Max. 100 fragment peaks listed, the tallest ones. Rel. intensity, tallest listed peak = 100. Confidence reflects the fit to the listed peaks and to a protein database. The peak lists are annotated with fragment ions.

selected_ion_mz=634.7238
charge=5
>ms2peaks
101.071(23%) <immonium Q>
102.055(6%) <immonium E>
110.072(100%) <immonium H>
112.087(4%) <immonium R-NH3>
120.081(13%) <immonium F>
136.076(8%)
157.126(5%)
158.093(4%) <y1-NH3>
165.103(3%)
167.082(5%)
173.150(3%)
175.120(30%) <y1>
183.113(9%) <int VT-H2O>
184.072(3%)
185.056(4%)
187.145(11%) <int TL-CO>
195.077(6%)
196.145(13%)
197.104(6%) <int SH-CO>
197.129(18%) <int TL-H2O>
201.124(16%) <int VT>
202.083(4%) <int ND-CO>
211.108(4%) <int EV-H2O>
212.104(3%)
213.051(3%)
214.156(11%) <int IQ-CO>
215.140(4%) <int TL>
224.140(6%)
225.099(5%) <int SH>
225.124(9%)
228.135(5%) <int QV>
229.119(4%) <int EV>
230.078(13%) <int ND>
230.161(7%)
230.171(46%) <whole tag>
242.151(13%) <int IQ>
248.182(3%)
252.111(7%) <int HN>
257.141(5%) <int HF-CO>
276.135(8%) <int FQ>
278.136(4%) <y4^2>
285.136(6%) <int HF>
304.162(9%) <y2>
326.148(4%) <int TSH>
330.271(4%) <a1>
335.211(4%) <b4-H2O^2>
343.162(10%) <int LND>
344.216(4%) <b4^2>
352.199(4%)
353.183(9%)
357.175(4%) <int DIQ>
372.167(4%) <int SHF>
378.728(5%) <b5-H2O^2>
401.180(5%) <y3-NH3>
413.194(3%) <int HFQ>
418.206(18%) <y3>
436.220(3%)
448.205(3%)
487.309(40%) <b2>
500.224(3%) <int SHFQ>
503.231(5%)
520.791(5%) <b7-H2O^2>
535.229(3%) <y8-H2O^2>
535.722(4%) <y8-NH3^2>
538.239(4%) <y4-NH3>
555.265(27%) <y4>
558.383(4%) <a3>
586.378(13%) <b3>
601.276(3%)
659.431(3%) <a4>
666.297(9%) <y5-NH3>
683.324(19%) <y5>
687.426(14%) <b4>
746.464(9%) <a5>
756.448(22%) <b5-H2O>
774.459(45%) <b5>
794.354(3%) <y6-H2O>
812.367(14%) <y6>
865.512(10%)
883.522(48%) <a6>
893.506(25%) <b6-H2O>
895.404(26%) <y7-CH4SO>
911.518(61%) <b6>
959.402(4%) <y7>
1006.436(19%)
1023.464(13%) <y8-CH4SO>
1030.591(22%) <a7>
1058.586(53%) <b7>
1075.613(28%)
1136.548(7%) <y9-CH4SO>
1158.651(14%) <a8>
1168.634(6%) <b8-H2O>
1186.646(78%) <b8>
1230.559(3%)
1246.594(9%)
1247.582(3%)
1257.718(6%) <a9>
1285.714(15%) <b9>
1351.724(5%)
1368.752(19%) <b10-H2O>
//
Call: [+229.1629]-KEVTSHFQVTLNDIQLQM[+15.9949]EQHNER (confidence 0.98)
Modifications: a TMT 6/10/11-plex tag on the N-terminus and oxidation on M18
Bonds covered: 15 of 23
Protein: Alpha-taxilin (TXLNA, P40222)
Organism: Homo sapiens

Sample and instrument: Species sampled: Homo sapiens. Experimental condition: strain: iPSC line with NKX2-1 GFP and SFTPC tdTomato reporters; material: iPSC-derived alveolar epithelial type 2 cells; genotype: doxycycline-inducible KRAS G12D in AAVS1; extract: whole proteome; tmt mix: doxycycline vs vehicle. The digesting enzyme was trypsin. The peptides were measured on Q Exactive HF-X. Fragment peaks have been charge-reduced to 1+ wherever their charge could be determined.